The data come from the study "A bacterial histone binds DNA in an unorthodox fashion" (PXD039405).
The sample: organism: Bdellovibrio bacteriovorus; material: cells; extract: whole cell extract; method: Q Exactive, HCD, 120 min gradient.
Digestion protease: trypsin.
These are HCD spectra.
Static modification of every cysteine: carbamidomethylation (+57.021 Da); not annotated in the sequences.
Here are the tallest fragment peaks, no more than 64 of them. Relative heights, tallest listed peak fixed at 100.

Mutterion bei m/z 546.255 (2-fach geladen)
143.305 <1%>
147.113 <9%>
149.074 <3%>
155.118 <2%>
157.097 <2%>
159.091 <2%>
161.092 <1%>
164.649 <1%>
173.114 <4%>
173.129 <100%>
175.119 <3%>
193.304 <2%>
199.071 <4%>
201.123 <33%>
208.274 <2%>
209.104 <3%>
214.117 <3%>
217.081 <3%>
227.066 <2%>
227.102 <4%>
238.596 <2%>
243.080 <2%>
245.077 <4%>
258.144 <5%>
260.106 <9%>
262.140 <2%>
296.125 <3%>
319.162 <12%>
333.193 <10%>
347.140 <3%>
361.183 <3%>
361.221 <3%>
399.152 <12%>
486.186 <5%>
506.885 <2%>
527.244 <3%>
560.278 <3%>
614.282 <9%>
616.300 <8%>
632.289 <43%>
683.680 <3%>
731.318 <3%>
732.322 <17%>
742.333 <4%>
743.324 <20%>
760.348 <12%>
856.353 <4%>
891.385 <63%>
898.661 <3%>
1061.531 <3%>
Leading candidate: TVMQSPEGDK, 99%
Mods: none | Molecular formula: C44H74N12O18S | Calculated mass: 1090.4965 Da | Intensity explained: 74% | Bond coverage: 6 of 9 | Stretches of unproven order: T1-V2, S5-E7
Labelled peaks: 147.113 = y1+ +K, 262.140 = y2+ +D, 319.162 = y3+ +G, 632.289 = y6+ +SPE, 760.348 = y7+ +Q, 891.385 = y8+ +M, 201.123 = b2+ +TV, 527.244 = y5-H2O+, 614.282 = y6-H2O+, 742.333 = y7-H2O+, 743.324 = y7-NH3+, 173.129 = a2+, 227.102 = internal PE, 260.106 = internal MQ, 347.140 = internal MQS, 399.152 = internal PEGD